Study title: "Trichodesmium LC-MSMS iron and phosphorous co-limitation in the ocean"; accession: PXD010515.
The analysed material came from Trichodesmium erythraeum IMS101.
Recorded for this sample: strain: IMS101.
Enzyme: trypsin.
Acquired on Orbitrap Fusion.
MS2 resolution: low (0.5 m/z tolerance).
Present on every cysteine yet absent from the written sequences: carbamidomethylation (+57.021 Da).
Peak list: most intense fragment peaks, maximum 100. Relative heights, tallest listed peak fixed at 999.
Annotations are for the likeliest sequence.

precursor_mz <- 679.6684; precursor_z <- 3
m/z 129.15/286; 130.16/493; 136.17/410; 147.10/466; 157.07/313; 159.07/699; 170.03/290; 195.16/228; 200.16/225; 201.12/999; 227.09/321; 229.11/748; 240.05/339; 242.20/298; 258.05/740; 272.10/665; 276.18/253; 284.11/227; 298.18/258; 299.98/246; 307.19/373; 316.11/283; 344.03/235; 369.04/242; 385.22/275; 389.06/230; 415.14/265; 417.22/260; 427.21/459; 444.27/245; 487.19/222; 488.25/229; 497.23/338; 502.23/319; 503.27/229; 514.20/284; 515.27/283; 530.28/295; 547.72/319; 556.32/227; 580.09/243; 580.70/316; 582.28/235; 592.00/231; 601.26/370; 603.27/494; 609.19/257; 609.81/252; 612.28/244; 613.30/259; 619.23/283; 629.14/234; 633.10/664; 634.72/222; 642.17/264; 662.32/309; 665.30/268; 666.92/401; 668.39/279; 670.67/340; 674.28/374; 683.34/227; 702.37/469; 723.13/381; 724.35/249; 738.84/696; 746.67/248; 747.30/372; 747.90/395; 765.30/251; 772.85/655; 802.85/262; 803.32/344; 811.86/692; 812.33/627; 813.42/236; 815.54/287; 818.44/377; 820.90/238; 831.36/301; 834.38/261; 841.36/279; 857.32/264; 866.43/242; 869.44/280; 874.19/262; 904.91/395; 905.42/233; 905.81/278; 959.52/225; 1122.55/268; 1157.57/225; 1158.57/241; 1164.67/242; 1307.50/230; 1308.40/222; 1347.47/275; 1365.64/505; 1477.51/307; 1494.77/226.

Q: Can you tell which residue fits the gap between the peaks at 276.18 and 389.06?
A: Taking the difference yields 112.88, in agreement with leucine or isoleucine (L/I), residue mass 113.08.

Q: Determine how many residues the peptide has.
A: The peptide has 16 residues.

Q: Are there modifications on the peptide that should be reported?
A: The answer is no.

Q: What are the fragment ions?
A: 147.10 is y1 +K | 276.18 is y2 +E | 389.06 is y3 +I | 195.16 is y3^2+ | 502.23 is y4 +I | 582.28 is y9^2+ | 427.21 is y10^3+ +D | 1365.64 is y11 +S | 683.34 is y11^2+ | 747.30 is y12^2+ +Q | 811.86 is y13^2+ +E | 904.91 is y14^2+ +W | 229.11 is b2 +VE | 415.14 is b3 +W | 874.19 is b7 | 1307.50 is b10 +YNR | 129.15 is y1-18 | 869.44 is y7-17 | 857.32 is b7-17 | 201.12 is a2 | 136.17 is imm Y | 159.07 is imm W | 1308.40 is b10 isotope

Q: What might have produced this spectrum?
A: VEWEQSDYNRLDIIEK (very strong)

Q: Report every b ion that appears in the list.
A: b2, b3, b7 and b10.

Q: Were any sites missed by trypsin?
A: It contains 1, located after R10.